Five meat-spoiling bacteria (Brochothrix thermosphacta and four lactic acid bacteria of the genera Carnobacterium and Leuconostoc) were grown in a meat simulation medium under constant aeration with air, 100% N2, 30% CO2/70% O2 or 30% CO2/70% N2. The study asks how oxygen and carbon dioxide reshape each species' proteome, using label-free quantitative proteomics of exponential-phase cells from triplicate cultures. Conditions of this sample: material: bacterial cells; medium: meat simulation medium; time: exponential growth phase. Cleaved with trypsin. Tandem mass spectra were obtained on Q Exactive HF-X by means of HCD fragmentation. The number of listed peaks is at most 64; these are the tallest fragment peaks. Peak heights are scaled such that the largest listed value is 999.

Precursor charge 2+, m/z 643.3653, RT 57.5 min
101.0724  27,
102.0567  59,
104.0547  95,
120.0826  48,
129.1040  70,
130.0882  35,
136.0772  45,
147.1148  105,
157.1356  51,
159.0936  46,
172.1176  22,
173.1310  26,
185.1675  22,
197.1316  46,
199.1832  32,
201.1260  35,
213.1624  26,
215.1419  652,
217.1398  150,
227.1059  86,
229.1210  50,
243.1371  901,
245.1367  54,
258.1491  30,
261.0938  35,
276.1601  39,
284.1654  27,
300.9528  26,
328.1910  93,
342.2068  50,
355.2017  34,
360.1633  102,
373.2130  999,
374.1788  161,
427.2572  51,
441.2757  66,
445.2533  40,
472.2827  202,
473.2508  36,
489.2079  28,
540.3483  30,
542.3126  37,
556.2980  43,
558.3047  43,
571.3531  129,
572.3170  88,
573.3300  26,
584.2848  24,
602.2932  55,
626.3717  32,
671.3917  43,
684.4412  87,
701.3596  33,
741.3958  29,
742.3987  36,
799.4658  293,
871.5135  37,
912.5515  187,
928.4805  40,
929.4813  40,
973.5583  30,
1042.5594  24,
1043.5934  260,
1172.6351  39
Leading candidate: LEMIDIVVPEK
Confidence: possible, 60%
Close rivals: LEIMDIVVPEK (unlikely, 15%); anything else (unlikely, 25%)
The peaks leave doubt about the order of one residue pair.
Neutral mass: 1284.716 Da
Peak assignments (first sequence): 102.0567: immonium E, 104.0547: immonium M, 129.1040: y1-H2O, 130.0882: y1-NH3, 147.1148: y1, 185.1675: int IV-CO, 197.1316: int VP, 201.1260: int ID-CO, 213.1624: int IV, 215.1419: a2, 217.1398: int MI-CO, 227.1059: int PE, 229.1210: int ID, 243.1371: b2, 245.1367: int MI, 258.1491: y2-H2O, 261.0938: int EM, 276.1601: y2, 328.1910: int DIV, 342.2068: int IDI, 355.2017: y3-H2O, 360.1633: int MID, 373.2130: y3, 374.1788: b3, 427.2572: int DIVV, 441.2757: int IDIV, 472.2827: y4, 473.2508: int MIDI, 489.2079: int EMID, 571.3531: y5, 584.2848: b5-H2O, 602.2932: b5, 684.4412: y6, 799.4658: y7, 912.5515: y8, 1043.5934: y9, 1172.6351: y10